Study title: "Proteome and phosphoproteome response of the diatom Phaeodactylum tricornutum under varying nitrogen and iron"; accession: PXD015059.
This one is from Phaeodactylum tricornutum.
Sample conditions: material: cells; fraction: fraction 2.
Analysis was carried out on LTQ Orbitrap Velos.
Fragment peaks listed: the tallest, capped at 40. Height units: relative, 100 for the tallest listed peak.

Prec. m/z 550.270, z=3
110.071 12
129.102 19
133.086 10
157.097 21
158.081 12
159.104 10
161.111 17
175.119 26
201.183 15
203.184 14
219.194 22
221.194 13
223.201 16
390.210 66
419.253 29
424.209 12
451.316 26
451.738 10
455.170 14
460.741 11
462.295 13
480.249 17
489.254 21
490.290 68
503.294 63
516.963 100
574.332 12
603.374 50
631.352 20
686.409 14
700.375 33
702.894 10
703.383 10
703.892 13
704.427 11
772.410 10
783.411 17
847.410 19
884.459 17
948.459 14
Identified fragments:
490.290	b2
390.210	y4
503.294	y5
603.374	b3
700.375	y8-H3PO4
419.253	b1
175.119	y1
631.352	y7
847.410	y9-H3PO4
686.409	b4-H2O
948.459	y10-H3PO4
462.295	a2
574.332	y6
424.209	y9-H3PO4++
704.427	b4
Rank 1: (itraq8)-NALTM(ox)S(ph)GALGASR
Posterior probability: 0.99
Elemental formula: C57[13C]7H114N20[15N]O25PS
Theoretical neutral mass: 1647.7958 Da
Explained intensity: 50%
Order not shown by the fragments: M5-S6, G10-S12